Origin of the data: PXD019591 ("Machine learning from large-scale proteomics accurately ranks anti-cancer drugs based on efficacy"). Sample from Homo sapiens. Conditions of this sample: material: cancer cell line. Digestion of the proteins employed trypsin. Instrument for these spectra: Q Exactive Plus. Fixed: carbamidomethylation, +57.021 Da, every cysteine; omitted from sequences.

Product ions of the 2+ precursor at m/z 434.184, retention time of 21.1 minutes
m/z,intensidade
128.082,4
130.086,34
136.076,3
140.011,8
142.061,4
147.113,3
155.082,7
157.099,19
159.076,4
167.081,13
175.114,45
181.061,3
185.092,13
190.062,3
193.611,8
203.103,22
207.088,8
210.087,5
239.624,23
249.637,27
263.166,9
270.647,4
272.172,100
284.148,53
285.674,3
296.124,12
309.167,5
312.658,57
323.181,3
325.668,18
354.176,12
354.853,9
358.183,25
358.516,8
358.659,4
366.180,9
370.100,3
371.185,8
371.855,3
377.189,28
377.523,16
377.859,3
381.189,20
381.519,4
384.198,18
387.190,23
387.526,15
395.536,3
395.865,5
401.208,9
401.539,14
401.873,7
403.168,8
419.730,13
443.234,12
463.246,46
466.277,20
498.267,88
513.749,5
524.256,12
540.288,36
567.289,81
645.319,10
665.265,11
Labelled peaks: 272.172 y2 +PR, 498.267 y4 +PE, 249.637 y4^2+, 665.265 y5 +S[Phospho], 203.103 b2 +TT, 370.100 b3 +S[Phospho], 567.289 y5-H3PO4, 284.148 y5-H3PO4^2+, 185.092 b2-H2O
Putative peptide: TTS[Phospho]PEPR
Reliability: good
Mods: phosphorylation on S3
Calculated mass: 866.3535 Da
Intensity explained: 36%
Backbone bonds with an ion: 3 of 6
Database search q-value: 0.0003
Protein: Chromosome alignment-maintaining phosphoprotein 1 (CHAMP1, Q96JM3)
Residues: 273-279
Protein's organism: Homo sapiens
Order not fixed by the main ion series: P4-E5, P6-R7